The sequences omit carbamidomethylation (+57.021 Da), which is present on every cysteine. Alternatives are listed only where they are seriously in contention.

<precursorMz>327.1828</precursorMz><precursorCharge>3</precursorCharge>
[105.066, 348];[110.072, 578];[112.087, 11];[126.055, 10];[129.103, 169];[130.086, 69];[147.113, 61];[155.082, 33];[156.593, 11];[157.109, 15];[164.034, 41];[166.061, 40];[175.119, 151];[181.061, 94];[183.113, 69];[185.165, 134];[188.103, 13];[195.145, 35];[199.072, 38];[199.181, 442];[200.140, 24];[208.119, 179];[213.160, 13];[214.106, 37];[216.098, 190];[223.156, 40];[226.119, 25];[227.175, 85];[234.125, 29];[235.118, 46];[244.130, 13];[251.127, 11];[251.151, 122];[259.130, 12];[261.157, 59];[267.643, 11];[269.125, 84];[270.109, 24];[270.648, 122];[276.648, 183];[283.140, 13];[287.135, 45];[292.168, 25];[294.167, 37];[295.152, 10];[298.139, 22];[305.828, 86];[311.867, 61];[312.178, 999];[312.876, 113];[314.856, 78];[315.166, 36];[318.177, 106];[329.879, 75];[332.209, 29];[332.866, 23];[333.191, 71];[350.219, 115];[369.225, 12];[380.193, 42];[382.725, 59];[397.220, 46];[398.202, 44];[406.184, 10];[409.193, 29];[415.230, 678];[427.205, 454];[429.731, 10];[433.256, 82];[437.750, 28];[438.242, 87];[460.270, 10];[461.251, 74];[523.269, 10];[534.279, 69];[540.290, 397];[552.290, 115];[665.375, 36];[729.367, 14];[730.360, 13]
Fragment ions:
y1 +K 147.11
y2 +N 261.16
y3 +G 318.18
y4 +P 415.23
y4 2+ 208.12
y5 +H 552.29
y5 2+ 276.65
y6 +L 665.38
y6 2+ 333.19
y7 2+ +V 382.73
b2 +SQ 216.10
b3 +V 315.17
y1-H2O 129.10
y1-NH3 130.09
y2-NH3 244.13
y4-H2O 397.22
y4-NH3 398.20
y8-NH3 2+ 438.24
b2-NH3 199.07
b3-NH3 298.14
a2 188.10
int PGN 269.13
int VLH 350.22
int HPGN 406.18
immonium H 110.07
Assignment: SQVLHPGNK, 99%
Elemental formula: C42H70N14O13
Precursor error: +1.9 ppm
Matched intensity: 39%
Bond coverage: 7 of 8
Observed mass: 978.527 Da
Stretches of unproven order: S1-Q2

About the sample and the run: The biological material was derived from Homo sapiens. Conditions of this sample: material: blood plasma. Precursors were fragmented using HCD.